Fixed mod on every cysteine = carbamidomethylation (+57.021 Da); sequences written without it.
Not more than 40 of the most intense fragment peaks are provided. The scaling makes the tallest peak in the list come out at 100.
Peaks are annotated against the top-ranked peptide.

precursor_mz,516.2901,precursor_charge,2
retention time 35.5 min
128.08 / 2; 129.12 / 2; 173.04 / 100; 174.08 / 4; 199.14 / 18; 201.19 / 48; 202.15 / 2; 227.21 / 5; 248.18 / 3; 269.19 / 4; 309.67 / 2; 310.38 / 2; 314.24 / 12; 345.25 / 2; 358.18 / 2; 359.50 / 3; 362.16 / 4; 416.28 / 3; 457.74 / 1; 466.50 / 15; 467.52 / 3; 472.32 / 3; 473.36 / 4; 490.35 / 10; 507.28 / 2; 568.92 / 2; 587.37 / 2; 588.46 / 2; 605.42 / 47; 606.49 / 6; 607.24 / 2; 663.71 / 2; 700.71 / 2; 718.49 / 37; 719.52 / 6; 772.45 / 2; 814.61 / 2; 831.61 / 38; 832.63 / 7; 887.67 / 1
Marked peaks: {"a2": 173.04, "b2": 201.19, "y2": 248.18, "b3": 314.24, "y3": 362.16, "y7 2+": 416.28, "y4-H2O": 472.32, "y4": 490.35, "y5-H2O": 587.37, "y5-NH3": 588.46, "y5": 605.42, "y5 M+1": 606.49, "y6": 718.49, "y6 M+1": 719.52, "y7-NH3": 814.61, "y7": 831.61, "y7 M+1": 832.63}
Top candidate: SILIDQNTK (99%)
Mods: none; Chemical formula: C44H78N12O16; Calculated monoisotopic mass: 1030.5659 Da; Mass error: -0.2 ppm; Backbone bonds with an ion: 6 of 8; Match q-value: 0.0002; Species: Methylorubrum extorquens; Neutral mass: 1030.566 Da; Order not shown by the fragments: S1-I2, T8-K9

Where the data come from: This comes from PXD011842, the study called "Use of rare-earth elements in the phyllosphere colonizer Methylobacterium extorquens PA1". Biological source: Methylorubrum extorquens PA1. Sample conditions: strain: PA1; material: bacterial cells. The digesting enzyme was trypsin. These are HCD spectra acquired on Orbitrap Fusion. MS2 resolution: low (0.5 m/z tolerance).